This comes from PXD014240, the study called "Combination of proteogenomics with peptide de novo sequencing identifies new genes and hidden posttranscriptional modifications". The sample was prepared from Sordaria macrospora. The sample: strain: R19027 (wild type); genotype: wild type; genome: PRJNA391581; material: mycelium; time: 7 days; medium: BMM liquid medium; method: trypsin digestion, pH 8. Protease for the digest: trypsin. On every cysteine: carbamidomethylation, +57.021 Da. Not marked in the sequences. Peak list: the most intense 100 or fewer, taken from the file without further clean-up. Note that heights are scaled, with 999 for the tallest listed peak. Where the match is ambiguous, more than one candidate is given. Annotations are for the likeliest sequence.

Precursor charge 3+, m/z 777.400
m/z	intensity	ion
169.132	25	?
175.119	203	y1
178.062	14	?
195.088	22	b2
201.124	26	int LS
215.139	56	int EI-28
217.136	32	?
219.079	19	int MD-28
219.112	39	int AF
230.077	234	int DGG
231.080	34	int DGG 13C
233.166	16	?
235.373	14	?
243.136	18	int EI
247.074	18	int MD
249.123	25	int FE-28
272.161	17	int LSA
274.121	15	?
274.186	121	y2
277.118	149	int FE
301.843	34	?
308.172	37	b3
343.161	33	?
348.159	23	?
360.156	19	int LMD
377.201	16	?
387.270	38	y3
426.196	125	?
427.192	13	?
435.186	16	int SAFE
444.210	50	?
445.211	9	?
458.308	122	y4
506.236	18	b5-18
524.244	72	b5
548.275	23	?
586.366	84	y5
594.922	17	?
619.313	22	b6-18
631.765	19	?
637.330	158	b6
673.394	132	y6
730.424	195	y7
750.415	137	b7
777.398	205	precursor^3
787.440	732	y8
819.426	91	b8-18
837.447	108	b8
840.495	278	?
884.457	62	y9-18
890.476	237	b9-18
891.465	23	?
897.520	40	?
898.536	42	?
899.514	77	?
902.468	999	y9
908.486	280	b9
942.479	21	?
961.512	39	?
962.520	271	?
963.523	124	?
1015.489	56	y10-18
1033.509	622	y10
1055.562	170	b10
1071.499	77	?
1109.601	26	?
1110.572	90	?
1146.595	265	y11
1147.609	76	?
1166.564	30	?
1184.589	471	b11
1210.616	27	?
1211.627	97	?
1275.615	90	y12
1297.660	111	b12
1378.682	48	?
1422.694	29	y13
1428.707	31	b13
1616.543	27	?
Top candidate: GHLSEILSAFELMDGGSQALVR
Probability: 99%
Mods: none; Calculated monoisotopic mass: 2329.1736 Da; Intensity explained: 78%; Bonds covered: 19 of 21; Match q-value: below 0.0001; From protein: D-lactate dehydrogenase (cytochrome) (SMACR_02202, A0A8S8ZRL6); Measured neutral mass: 2329.178 Da; Residues whose order the peaks leave open: G1-H2, S4-E5